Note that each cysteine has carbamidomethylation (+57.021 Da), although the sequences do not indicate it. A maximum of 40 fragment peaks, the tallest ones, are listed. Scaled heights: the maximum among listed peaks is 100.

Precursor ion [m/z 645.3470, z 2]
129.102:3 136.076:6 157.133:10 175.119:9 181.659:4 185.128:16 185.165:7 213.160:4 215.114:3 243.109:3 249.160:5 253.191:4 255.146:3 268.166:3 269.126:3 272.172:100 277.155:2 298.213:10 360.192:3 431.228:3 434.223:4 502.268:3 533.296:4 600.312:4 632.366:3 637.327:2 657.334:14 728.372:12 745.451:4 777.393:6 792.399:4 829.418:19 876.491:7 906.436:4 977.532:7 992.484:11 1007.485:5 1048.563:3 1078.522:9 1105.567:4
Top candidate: LALYTAGGGVDPR
Estimated probability: 99%
Not ruled out: none
Chemical formula: C57H92N16O18
Calculated mass: 1288.6776 Da
Mass error: +1.5 ppm
Bond coverage: 8 of 12
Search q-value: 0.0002
From protein: Putative malate oxidoreductase [NAD] (mez, P9WK25)
Protein positions: 170-182
Observed mass: 1288.679 Da
Explained peaks:
129.102 3 n/a
136.076 6 Y immonium
157.133 10 a2
175.119 9 y1
181.659 4 n/a
185.128 16 b2
185.165 7 n/a
213.160 4 n/a
215.114 3 n/a
243.109 3 n/a
249.160 5 internal LY-CO
253.191 4 n/a
255.146 3 y2-NH3
268.166 3 n/a
269.126 3 n/a
272.172 100 y2
277.155 2 internal LY
298.213 10 b3
360.192 3 n/a
431.228 3 n/a
434.223 4 n/a
502.268 3 n/a
533.296 4 n/a
600.312 4 y6
632.366 3 n/a
637.327 2 n/a
657.334 14 y7
728.372 12 y8
745.451 4 n/a
777.393 6 n/a
792.399 4 n/a
829.418 19 y9
876.491 7 n/a
906.436 4 n/a
977.532 7 n/a
992.484 11 y10
1007.485 5 n/a
1048.563 3 n/a
1078.522 9 n/a
1105.567 4 y11
Likely co-fragmented peptide: GGGAATMLVVGTEK (2+, m/z 645.84): b4 243.109 | y4 434.223 | y5 533.296 | y6 632.366 | y7 745.451 | y8 876.491 | y9 977.532

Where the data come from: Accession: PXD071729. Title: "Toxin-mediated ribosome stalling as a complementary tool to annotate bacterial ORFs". The analysed material came from Mycobacterium tuberculosis H37Rv. Protease for the digest: trypsin. Source instrument: Orbitrap Eclipse.